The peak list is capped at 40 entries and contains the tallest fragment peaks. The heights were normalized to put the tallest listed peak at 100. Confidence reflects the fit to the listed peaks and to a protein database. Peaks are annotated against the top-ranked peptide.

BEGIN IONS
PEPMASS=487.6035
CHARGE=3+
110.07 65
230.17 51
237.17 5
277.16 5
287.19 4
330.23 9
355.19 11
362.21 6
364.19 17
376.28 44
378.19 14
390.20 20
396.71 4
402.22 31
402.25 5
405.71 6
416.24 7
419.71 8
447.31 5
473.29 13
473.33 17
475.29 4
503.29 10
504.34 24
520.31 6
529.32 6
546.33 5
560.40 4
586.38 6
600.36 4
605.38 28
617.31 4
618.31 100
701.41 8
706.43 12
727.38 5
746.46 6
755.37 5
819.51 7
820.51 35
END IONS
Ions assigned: 110.07 is H immonium; 230.17 is intact tag; 362.21 is a1; 376.28 is y1; 378.19 is b4 2+; 390.20 is b1; 419.71 is b5-H2O 2+; 475.29 is a2; 503.29 is b2; 504.34 is y2; 605.38 is y3; 618.31 is b3; 706.43 is y4; 727.38 is a4; 755.37 is b4
Possible sequences:
1) [TMT6plex]-C[Carbamidomethyl]LN[Deamidated]HTTQK[TMT6plex], probability 99%
Modified residues: a TMT 6/10/11-plex tag on the N-terminus, carbamidomethylation on C1, deamidation on N3 and a TMT 6/10/11-plex tag on K8; Chemical formula: C56[13C]8H107N15[15N]2O19S; Theoretical neutral mass: 1459.7859 Da; Backbone bonds with an ion: 7 of 7; Observed mass: 1459.789 Da

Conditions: The sample originates from Mus musculus.